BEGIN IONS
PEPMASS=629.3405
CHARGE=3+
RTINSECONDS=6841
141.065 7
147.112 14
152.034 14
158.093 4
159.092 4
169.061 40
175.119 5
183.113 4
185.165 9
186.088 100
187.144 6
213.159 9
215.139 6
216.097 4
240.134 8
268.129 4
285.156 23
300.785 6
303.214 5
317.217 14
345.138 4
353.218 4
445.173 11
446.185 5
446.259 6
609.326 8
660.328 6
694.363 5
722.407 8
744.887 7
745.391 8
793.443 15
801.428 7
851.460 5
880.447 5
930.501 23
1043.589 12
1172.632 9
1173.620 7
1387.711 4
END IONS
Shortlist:
* GQVLTSQELHALYEGLK, probability 99%
PTMs: none
Theoretical neutral mass: 1884.9945 Da
Mass error: +2.7 ppm
Matched intensity: 80%
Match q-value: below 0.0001
Observed mass: 1885.000 Da
Order taken from the database: G1-Q2, S6-Q7, G15-L16
Peak annotations: y_1 = 147.112, a_2 = 158.093, b_2-NH3 = 169.061, internal-VL-CO = 185.165, b_2 = 186.088, internal-LT-CO = 187.144, internal-VL = 213.159, internal-LT = 215.139, internal-SQ = 216.097, b_3-NH3 = 268.129, b_3 = 285.156, y_3 = 317.217, internal-SQE = 345.138, internal-TSQE = 446.185, y_4 = 446.259, y_5 = 609.326, y_12^2 = 694.363, y_6 = 722.407, y_13^2 = 744.887, y_13^2 M+1 = 745.391, y_7 = 793.443, y_14^2 = 801.428, y_8 = 930.501, y_9 = 1043.589, y_10 = 1172.632, y_12 = 1387.711

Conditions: Sample source (organism): Rattus norvegicus. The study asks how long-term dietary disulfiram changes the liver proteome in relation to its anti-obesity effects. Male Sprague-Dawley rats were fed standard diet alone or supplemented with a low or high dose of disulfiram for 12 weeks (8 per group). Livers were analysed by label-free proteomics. Conditions of this sample: strain: Sprague-Dawley; material: liver; treatment: none (standard diet alone); dose: 0 mg/kg body weight; medium: standard diet; time: 12 weeks. Proteolytic enzyme: trypsin. Instrument: Q Exactive; fragmentation: HCD.